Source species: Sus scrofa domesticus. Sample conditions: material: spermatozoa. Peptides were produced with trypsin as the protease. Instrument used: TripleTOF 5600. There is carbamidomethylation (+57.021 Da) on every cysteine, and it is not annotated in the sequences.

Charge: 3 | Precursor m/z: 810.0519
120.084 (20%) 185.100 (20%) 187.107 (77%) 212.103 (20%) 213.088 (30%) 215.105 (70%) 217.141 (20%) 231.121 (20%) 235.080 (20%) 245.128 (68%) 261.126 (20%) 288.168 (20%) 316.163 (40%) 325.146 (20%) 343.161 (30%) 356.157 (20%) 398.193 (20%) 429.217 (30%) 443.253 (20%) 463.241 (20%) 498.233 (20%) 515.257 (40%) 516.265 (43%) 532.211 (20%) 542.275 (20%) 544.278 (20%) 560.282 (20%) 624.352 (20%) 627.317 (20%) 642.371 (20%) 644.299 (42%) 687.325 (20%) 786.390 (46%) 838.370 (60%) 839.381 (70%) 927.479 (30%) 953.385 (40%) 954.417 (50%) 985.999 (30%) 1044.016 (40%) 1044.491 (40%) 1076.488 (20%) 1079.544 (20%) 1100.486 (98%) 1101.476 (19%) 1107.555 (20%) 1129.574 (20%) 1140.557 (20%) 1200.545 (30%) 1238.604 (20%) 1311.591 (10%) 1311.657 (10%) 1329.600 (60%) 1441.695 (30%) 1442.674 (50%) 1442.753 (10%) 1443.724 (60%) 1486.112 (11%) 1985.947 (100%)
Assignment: DVQTPFAVELEVFDGHEPEGGR (confidence 90%)
Modifications: none
Elemental formula: C107H158N28O37
Share of listed intensity explained: 28%
Bonds covered: 7 of 21
Fragment annotation: imm F (120.084) | a(2)+ (187.107) | b(2)+ (215.105) | b(3)-H2O+ (325.146) | b(3)+ (343.161) | y(5)-NH3+ (498.233) | y(5)+ (515.257) | PFAVE internal (544.278) | y(6)+ (644.299) | y(8)+ (838.370) | y(10)+ (1100.486) | b(12)-NH3+ (1311.657) | y(13)+ (1441.695)